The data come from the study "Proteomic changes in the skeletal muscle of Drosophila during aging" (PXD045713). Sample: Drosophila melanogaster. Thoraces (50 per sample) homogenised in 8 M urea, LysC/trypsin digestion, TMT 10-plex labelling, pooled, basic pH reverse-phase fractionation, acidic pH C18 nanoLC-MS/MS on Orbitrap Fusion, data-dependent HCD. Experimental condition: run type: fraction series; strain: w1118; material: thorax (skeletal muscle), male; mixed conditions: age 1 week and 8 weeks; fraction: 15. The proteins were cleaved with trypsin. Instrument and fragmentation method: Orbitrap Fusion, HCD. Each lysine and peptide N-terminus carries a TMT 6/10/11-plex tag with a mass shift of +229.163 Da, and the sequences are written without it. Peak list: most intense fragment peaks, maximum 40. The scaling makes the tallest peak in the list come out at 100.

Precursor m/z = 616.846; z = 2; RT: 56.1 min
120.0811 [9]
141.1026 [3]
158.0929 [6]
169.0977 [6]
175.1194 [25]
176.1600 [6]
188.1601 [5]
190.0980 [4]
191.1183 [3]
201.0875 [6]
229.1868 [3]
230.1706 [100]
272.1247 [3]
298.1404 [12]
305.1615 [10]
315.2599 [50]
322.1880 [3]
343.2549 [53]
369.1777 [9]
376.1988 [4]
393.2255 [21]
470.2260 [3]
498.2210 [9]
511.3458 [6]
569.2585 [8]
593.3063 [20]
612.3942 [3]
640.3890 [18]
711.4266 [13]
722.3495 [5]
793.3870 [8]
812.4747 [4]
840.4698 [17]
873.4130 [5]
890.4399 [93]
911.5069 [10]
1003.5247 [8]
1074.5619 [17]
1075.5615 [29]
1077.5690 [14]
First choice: LPAEAEAFR 0.99
PTMs: only the fixed ones
Elemental formula: C53[13C]4H90N13[15N]O16
Theoretical neutral mass: 1231.6764 Da
Explained intensity: 85%
Bond coverage: 8 of 8
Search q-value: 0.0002
From protein: Flotillin-2 (Flo2, O61492)
Residues: 301-309
Measured neutral mass: 1231.677 Da
Residues the ladder does not order: none
Annotated peaks: 120.0811: imm F; 141.1026: internal PA-CO; 158.0929: y1-NH3; 169.0977: internal PA; 175.1194: y1; 201.0875: internal AE; 230.1706: cleaved tag; 272.1247: internal AEA; 298.1404: internal PAE; 305.1615: y2-NH3; 315.2599: a1; 322.1880: y2; 343.2549: b1; 369.1777: internal PAEA; 376.1988: y3-NH3; 393.2255: y3; 498.2210: internal PAEAE; 511.3458: b3; 569.2585: internal PAEAEA; 593.3063: y5; 612.3942: a4; 640.3890: b4; 711.4266: b5; 722.3495: y6; 793.3870: y7; 812.4747: a6; 840.4698: b6; 873.4130: y8-NH3; 890.4399: y8; 911.5069: b7